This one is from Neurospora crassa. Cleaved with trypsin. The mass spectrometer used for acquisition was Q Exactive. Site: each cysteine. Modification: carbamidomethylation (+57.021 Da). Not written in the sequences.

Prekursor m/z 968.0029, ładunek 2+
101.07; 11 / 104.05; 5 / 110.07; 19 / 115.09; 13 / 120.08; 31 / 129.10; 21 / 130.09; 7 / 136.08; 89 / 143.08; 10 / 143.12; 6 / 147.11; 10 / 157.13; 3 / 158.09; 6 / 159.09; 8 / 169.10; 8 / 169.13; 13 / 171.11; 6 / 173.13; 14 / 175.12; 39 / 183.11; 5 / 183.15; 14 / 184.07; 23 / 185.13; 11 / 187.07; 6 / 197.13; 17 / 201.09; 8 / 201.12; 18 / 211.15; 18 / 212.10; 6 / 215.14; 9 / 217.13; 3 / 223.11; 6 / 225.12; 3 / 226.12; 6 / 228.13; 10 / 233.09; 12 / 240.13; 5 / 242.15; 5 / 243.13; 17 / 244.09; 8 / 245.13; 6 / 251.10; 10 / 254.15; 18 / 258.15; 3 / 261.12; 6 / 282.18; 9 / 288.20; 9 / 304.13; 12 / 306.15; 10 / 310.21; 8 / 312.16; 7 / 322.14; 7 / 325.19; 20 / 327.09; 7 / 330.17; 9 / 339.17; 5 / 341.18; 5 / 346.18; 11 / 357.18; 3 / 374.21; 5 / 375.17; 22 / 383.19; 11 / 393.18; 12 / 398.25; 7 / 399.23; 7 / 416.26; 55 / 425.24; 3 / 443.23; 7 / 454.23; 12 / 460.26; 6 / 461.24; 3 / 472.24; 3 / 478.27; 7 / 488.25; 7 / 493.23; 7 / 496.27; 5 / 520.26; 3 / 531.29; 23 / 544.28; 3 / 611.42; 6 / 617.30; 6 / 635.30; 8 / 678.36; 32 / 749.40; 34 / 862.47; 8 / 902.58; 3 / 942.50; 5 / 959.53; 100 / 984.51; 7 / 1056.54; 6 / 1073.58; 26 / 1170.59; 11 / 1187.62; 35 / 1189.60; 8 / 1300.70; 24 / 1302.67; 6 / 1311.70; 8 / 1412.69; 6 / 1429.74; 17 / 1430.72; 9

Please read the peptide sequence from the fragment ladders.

Precursor m/z 968.0029, charge 2+, neutral mass 1933.991 Da.

Beginning at water plus a proton (19.018), read the y ions from the C-terminus:
y1 175.12: +156.10 = R
y2 288.20: +113.08 = L/I
y3 416.26: +128.06 = Q
y4 531.29: +115.03 = D
y5 678.36: +147.07 = F
y6 749.40: +71.04 = A
y7 862.47: +113.07 = L/I
y8 959.53: +97.06 = P
y9 1073.58: +114.05 = N
y10 1187.62: +114.04 = N
y11 1300.70: +113.08 = L/I
y12 1429.74: +129.04 = E
Remaining mass between the last y ion and MH+: 505.26 = an unresolved gap

b ions in order from the N-terminus, measured from a proton (1.007):
b2 143.08: +142.07 = tentatively A + A
b3 306.15: +163.07 = Y
b4 393.18: +87.03 = S
b6 635.30: +242.12 = a gap (could be E + L/I, or K + N, or N + Q, in either order)

Between the cleavages of b 393.18 and y 1429.74, by the precursor mass: 113.09 = L/I

Combined: <gap 142.07>YSLELNNPLAFDQLR. These steps give only the mass of each gap. L stands for leucine or isoleucine, which have the same mass.

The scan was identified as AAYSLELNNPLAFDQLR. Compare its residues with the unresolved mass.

142.07 = AA (calculated 142.074)
Whole peptide: calculated 1933.990 Da, measured 1933.991.

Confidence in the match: 99%
What each peak is: 101.07 immonium Q; 115.09 a2; 120.08 immonium F; 136.08 immonium Y; 143.08 b2; 157.13 LA-28 internal; 158.09 y1-17; 173.13 SL-28 internal; 175.12 y1; 183.11 SL-18 internal; 183.15 PL-28 internal; 185.13 LA internal; 201.12 SL internal; 211.15 PL internal; 212.10 NP internal; 215.14 LE-28 internal; 223.11 YS-28 internal; 225.12 LE-18 internal; 228.13 LN internal; 233.09 YS-18 internal; 242.15 QL internal; 243.13 LE internal; 244.09 DQ internal; 251.10 YS internal; 282.18 PLA internal; 288.20 y2; 304.13 AYS-18 internal; 306.15 b3; 322.14 AYS internal; 325.19 NPL internal; 339.17 ELN-18 internal; 357.18 ELN internal; 375.17 b4-18; 393.18 b4; 398.25 y3-18; 399.23 y3-17; 416.26 y3; 488.25 b5-18; 493.23 YSLE internal; 531.29 y4; 544.28 PLAFD internal; 617.30 b6-18; 635.30 b6; 678.36 y5; 749.40 y6; 862.47 y7; 942.50 y8-17; 959.53 y8; 1056.54 y9-17; 1073.58 y9; 1170.59 y10-17; 1187.62 y10; 1300.70 y11; 1429.74 y12